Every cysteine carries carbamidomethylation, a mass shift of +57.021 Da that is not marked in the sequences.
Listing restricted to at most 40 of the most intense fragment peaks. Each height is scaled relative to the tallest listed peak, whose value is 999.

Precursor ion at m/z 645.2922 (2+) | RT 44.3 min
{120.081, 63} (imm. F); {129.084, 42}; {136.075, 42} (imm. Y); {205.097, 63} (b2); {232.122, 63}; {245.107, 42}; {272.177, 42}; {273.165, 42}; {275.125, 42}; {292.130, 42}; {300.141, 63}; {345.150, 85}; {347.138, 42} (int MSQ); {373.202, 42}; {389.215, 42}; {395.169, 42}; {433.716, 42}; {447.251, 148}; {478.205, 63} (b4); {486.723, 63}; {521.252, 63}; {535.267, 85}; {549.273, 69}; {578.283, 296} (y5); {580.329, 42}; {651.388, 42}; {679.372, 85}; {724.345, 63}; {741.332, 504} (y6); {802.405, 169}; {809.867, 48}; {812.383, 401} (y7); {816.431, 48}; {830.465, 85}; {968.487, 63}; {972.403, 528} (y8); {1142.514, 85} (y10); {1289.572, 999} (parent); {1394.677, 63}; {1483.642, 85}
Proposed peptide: FGLCAYMSQGR
Certainty: confident
Mass error: +0.5 ppm | Intensity explained: 62% | Backbone bonds with an ion: 6 of 10 | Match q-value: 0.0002 | Source protein: Valine--tRNA ligase (VARS1, P26640) | Stretches of unproven order: M7-R11

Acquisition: Biological source: Homo sapiens. Experimental condition: extract: anti-FLAG immunoprecipitation. The digesting enzyme was trypsin. Instrument of acquisition: TripleTOF 5600.